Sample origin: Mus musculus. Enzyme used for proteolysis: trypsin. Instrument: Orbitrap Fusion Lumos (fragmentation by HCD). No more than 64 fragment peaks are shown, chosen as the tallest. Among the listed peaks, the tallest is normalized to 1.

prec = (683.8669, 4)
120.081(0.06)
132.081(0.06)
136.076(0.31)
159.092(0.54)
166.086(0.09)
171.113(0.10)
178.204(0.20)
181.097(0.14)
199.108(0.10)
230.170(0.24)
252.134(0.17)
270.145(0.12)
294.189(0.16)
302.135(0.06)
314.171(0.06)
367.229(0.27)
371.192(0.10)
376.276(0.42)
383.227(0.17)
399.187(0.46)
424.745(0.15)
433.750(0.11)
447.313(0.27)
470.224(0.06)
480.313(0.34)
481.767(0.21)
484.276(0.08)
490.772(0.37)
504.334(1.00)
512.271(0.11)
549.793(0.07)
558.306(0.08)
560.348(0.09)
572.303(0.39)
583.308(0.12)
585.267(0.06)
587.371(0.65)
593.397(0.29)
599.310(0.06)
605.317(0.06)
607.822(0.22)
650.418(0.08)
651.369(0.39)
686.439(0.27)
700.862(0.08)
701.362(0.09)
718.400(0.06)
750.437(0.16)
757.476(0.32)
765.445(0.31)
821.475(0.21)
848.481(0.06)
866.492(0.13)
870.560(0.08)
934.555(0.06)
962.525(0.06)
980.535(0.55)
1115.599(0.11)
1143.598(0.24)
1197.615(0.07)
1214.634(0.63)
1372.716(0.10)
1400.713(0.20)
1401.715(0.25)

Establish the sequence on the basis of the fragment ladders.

A precursor at m/z 683.8669 with charge 4+ means a neutral mass of 2731.438 Da.

y ladder, starting at 19.018 for water plus a proton, read from the C-terminus:
y1 376.276: +357.258 = K(+229.16)
y2 447.313: +71.037 = A
y3 504.334: +57.021 = G
y4 651.369: +147.035 = M(+15.99)
y5 750.437: +99.068 = V
y6 821.475: +71.038 = A
y7 934.555: +113.080 = L/I
Final y -> MH+: 1797.89 = an open gap

With a proton (1.007) as the starting point, the b ladder from the N-terminus reads:
b1 367.229: +366.222 = H with the terminal +229.16
b2 480.313: +113.084 = L/I
b3 593.397: +113.084 = L/I
b4 650.418: +57.021 = G
b5 765.445: +115.027 = D
b6 866.492: +101.047 = T
b7 980.535: +114.043 = N
b8 1143.598: +163.063 = Y
b9 1214.634: +71.036 = A
b10 1400.713: +186.079 = W

Between the cleavages of b 1400.713 and y 934.555, by the precursor mass: 398.19 = an open gap

These singly charged ions give only part of the sequence: [TMT6plex]-HLLGDTNYAW[398.19]LAVM[Oxidation]GAK[TMT6plex]. Read L as L or I.

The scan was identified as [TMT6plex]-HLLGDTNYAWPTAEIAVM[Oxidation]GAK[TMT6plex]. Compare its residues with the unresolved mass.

PTAE weighs 398.180, for the gap of 398.19.
Calculated mass 2731.441 Da; observed 2731.438 Da.

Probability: 99%
Explained peaks:
504.334 → y3
587.371 → y4-CH4SO
1214.634 → b9
980.535 → b7
159.092 → W immonium
399.187 → internal-PTAE
376.276 → y1
651.369 → y4
572.303 → b8 2+
490.772 → b7 2+
480.313 → b2
757.476 → y6-CH4SO
136.076 → Y immonium
765.445 → b5
593.397 → b3
447.313 → y2
367.229 → b1
686.439 → y5-CH4SO
1401.715 → b10 isotope
1143.598 → b8
230.170 → whole tag
607.822 → b9 2+
821.475 → y6
481.767 → b7-H2O 2+
1400.713 → b10
252.134 → internal-PTA-H2O
383.227 → b5 2+
750.437 → y5
424.745 → b6-H2O 2+
181.097 → internal-PT-H2O
866.492 → b6
583.308 → internal-PTAEIA
270.145 → internal-PTA
512.271 → internal-PTAEI
433.750 → b6 2+
1115.599 → a8
199.108 → internal-PT
1372.716 → a10
171.113 → internal-LG
701.362 → b10 2+ isotope
870.560 → y7-CH4SO
700.862 → b10 2+
650.418 → b4
1197.615 → b9-NH3
848.481 → b6-H2O
934.555 → y7
314.171 → internal-AEI
302.135 → internal-TAE
962.525 → b7-H2O
599.310 → b9-NH3 2+